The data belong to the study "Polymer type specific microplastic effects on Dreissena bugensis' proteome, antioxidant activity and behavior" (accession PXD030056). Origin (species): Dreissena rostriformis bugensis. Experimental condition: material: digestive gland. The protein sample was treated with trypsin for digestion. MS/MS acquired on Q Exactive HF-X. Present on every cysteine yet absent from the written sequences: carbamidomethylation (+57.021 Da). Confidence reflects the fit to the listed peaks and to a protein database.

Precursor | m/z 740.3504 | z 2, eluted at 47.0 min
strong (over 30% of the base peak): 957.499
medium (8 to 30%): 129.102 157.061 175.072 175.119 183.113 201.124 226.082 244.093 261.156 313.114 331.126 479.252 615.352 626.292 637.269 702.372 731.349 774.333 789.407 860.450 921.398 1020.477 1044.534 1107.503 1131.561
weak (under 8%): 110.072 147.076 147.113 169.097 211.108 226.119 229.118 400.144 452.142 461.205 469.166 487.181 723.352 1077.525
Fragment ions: 147.08 a2 | 157.06 b2-18 | 169.10 PA internal | 175.07 b2 | 175.12 y1 | 244.09 b3-18 | 331.13 b4-18 | 479.25 y9^2+ | 615.35 y5 | 702.37 y6 | 731.35 precursor-18^2+ | 789.41 y7 | 860.45 y8 | 957.50 y9 | 1044.53 y10 | 1131.56 y11
Candidates, best first:
* SSSSSSPASSPLTER (confident, 99%)
PTMs: none
Monoisotopic mass: 1478.6849 Da
Protein match: choline-phosphate cytidylyltransferase (DPMN_133087, A0A9D4FZH5)
Protein positions: 305-319
Precursor neutral mass: 1478.686 Da